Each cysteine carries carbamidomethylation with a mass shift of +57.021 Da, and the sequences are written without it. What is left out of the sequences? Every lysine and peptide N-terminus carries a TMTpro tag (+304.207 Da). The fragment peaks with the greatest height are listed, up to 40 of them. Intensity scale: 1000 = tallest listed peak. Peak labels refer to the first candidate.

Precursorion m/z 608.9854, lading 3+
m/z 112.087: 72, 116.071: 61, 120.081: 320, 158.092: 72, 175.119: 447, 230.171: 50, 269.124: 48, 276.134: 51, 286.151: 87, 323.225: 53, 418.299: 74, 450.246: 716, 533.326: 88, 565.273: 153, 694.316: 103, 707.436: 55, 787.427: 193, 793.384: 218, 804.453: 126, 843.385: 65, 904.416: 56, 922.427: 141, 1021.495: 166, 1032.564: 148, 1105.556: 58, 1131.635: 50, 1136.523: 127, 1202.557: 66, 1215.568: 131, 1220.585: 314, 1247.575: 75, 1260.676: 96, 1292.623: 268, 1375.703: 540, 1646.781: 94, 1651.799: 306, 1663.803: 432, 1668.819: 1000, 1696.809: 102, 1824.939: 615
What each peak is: 175.119 y1 +R; 450.246 y3 +FQ; 565.273 y4 +D; 694.316 y5 +E; 793.384 y6 +V; 922.427 y7 +E; 1021.495 y8 +V; 1136.523 y9 +D; 1292.623 y10 +R; 418.299 b1 +L; 533.326 b2 +D; 804.453 b4 +RD; 1032.564 b6 +VE; 1131.635 b7 +V; 1260.676 b8 +E; 1375.703 b9 +D; 158.092 y1-NH3; 286.151 y2-NH3; 904.416 y7-H2O; 787.427 b4-NH3; 1824.939 parent; 276.134 internal FQ; 112.087 R-NH3 immonium; 120.081 F immonium
Best match: LDRDVEVEDFQR
Chance of being right: 0.99
Mods: only the fixed ones
Monoisotopic mass: 1823.9338 Da
Precursor error: +0.3 ppm
Intensity explained: 63%
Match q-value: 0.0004
From protein: Laminin subunit alpha-4 (LAMA4, A0A9F2R0Q6)
Taxon: Python bivittatus
Stretches of unproven order: F10-Q11

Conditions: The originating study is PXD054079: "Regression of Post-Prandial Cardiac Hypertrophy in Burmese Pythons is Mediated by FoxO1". The biological source of the sample is Python bivittatus. Sample conditions: material: heart ventricle tissue; mixed: pooled feeding timepoints (TMT multiplex). Proteins were proteolysed with trypsin. These spectra were measured on Q Exactive HF-X. Where isotope peaks gave a fragment's charge, it was converted to its singly charged m/z.